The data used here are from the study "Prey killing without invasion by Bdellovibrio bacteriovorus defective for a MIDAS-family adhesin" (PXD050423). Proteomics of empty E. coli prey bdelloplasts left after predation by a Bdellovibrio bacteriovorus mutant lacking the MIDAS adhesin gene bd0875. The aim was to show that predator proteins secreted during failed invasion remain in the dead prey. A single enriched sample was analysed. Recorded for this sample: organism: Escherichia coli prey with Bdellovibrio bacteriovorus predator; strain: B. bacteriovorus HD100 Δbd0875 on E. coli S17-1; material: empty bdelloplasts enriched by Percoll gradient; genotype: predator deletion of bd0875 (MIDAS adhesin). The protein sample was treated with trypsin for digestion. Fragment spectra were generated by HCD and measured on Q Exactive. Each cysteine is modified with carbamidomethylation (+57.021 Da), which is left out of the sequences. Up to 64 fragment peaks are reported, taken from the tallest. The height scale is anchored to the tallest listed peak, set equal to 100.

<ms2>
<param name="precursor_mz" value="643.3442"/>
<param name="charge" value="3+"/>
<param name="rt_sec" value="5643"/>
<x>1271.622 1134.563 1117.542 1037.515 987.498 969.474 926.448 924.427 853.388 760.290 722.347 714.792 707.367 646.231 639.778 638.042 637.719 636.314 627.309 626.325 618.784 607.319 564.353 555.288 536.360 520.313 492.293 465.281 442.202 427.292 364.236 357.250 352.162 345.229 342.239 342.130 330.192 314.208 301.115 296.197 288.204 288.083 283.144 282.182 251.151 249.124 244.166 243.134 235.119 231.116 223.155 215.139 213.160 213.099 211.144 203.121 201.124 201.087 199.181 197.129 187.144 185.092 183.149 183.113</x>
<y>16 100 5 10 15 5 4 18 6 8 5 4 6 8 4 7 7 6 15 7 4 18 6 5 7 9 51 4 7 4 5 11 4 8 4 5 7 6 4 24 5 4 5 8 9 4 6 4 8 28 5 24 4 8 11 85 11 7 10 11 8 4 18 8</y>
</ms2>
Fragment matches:
ion	m/z
y4	492.293
y5 +D	607.319
y6 +D	722.347
y7 +M	853.388
y8 +A	924.427
y9 +I	1037.515
y10 +P	1134.563
y11 +H	1271.622
y11²⁺	636.314
b2 +MV	231.116
y10-NH3	1117.542
y11-H2O²⁺	627.309
a2	203.121
int. VT-H2O	183.113
int. PI-CO	183.149
int. TL-CO	187.144
int. TL-H2O	197.129
int. VT	201.124
int. PI	211.144
int. TL	215.139
int. IH-CO	223.155
int. HP	235.119
int. IH	251.151
int. PIA	282.182
int. DDG	288.083
int. VTL-H2O	296.197
int. VTL	314.208
int. LIH	364.236
int. VTLI	427.292
int. TLIH	465.281
Proposed sequence: MVVTLIHPIAMDDGLRF, probability 99%
PTMs: none
Molecular formula: C87H142N22O23S2
Precursor error: +2.5 ppm
Explained intensity: 72%
Bond coverage: 9 of 16
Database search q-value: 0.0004
Peptide ends: one end was not made by the enzyme
Residues the ladder does not order: M1-V2, V3-I6, G14-F17